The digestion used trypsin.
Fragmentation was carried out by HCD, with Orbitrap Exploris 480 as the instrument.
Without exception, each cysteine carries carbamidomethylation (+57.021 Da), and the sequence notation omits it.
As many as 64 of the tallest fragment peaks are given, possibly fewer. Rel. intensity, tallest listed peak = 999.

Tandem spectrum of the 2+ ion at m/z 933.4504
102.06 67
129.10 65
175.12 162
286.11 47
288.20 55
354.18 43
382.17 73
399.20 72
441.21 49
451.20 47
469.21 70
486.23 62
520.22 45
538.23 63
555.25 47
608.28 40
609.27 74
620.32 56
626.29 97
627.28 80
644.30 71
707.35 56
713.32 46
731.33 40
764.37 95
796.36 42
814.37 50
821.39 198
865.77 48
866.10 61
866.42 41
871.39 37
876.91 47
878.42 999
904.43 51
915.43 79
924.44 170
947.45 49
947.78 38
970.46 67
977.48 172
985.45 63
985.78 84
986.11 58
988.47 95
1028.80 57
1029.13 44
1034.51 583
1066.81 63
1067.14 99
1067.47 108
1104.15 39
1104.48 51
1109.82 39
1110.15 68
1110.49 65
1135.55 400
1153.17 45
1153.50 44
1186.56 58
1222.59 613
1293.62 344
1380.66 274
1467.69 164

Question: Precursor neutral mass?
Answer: It comes to 1864.886 Da, via (m/z − 1.00728) × 2.

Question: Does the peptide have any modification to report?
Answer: No reportable modification.

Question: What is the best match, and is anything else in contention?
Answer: LGGGNSSASTGVGGGSSNMLR (90%)

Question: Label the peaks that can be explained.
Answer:
- 175.12: y1
- 286.11: GGGN internal
- 288.20: y2
- 382.17: b5-NH3
- 399.20: b5
- 469.21: b6-NH3
- 486.23: b6
- 555.25: b7-H2O
- 620.32: y5
- 626.29: b8-H2O
- 627.28: b8-NH3
- 644.30: b8
- 707.35: y6
- 713.32: b9-H2O
- 731.33: b9
- 764.37: y7
- 814.37: b10-H2O
- 821.39: y8
- 871.39: b11-H2O
- 876.91: y20^2
- 878.42: y9
- 924.44: precursor-H2O^2
- 970.46: b12-H2O
- 977.48: y10
- 988.47: b12
- 1034.51: y11
- 1135.55: y12
- 1222.59: y13
- 1293.62: y14
- 1380.66: y15
- 1467.69: y16

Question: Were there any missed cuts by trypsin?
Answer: No.

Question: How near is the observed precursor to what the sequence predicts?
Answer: By calculation the m/z is 933.4421, which means an error of +8.8 ppm.

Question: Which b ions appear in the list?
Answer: b5, b6, b8, b9 and b12.